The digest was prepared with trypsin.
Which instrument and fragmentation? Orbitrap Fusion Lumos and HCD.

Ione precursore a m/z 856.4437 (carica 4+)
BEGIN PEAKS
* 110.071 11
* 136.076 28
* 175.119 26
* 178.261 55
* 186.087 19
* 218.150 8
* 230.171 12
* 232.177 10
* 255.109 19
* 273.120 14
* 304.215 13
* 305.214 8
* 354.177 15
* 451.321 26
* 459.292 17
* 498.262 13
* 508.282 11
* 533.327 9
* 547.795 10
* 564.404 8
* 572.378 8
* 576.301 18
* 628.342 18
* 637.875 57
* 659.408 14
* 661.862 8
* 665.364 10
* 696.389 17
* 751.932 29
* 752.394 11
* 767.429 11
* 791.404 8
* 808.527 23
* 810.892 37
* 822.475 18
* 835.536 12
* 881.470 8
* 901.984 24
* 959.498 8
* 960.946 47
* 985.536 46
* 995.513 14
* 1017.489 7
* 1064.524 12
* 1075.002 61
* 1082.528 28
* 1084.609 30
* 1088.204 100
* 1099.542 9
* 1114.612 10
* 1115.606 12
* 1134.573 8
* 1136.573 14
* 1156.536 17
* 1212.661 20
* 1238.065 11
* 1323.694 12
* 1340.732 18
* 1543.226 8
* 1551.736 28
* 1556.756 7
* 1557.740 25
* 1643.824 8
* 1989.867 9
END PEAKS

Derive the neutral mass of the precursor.
With 1.00728 as the proton mass, (m/z − 1.00728) × 4 = 3421.746 Da.

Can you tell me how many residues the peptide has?
The peptide has 24 residues.

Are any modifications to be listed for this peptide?
Yes. Modification entry: a TMTpro tag on the N-terminus, carbamidomethylation on C1 and a TMTpro tag on K23.

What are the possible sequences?
(tmtpro)-C(cam)SLSWGRPQEDGGADIDYYIVEK(tmtpro)R
Estimated probability: 0.99

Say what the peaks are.
- 136.076: Y immonium
- 175.119: y(1)
- 186.087: internal GGA
- 304.215: y(2)²⁺
- 305.214: cleaved tag
- 576.301: b(7)²⁺
- 637.875: y(7)²⁺
- 665.364: b(3)
- 751.932: y(9)²⁺
- 752.394: b(4)
- 810.892: b(11)²⁺
- 835.536: y(4)
- 901.984: y(13)²⁺
- 959.498: y(14)²⁺
- 960.946: b(15)²⁺
- 1017.489: b(16)²⁺
- 1075.002: b(17)²⁺
- 1134.573: b(7)-NH3
- 1136.573: y(17)²⁺
- 1156.536: b(18)²⁺
- 1238.065: b(19)²⁺

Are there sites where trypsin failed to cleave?
1, after K23.